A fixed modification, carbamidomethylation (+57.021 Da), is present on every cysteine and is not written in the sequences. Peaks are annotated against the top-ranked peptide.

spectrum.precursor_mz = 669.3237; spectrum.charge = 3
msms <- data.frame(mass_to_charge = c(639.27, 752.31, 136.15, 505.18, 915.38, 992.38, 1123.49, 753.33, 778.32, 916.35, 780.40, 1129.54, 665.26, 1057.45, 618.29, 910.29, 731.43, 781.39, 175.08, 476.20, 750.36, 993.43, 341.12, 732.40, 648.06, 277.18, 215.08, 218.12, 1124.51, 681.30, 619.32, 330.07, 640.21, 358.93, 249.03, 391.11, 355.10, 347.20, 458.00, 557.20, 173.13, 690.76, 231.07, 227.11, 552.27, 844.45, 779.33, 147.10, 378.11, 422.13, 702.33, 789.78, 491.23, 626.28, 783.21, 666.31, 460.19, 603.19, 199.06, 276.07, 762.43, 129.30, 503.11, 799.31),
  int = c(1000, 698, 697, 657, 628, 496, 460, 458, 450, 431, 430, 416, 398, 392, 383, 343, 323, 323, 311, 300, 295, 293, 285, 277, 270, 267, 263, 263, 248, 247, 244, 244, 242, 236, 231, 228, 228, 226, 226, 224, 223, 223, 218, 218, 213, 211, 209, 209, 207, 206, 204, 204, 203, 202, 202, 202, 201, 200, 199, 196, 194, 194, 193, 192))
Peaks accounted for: immonium Y (136.15); y1 (147.10); y2 (218.12); b2 or b4++ (276.07); y3 (347.20); b3 (391.11); y4 (476.20); y5 (639.27); y5 13C (640.21); b5 (665.26); b5 13C (666.31); a6 (750.36); y6 (752.31); b6 (778.32); b6 13C (779.33); y7 (915.38); y7 13C (916.35); b8 (992.38); b8 13C (993.43); y9 (1129.54)
Candidate sequences:
- FKDCNIVDVYLYEEAK 99%
PTMs: only the fixed ones | Chemical formula: C91H136N20O29S | Explained intensity: 40% | Cleavages seen: 12 of 15 | Protein: Uncharacterized protein (Tery_3104, Q10ZT7) | Taxon: Trichodesmium erythraeum | Measured neutral mass: 2004.949 Da

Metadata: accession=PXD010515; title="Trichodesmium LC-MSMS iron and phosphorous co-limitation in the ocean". The sample under study is from Trichodesmium erythraeum IMS101. Experimental condition: strain: IMS101. The sample was digested using trypsin. Instrument: Orbitrap Fusion. Expect fragment mass errors of up to 0.5 m/z.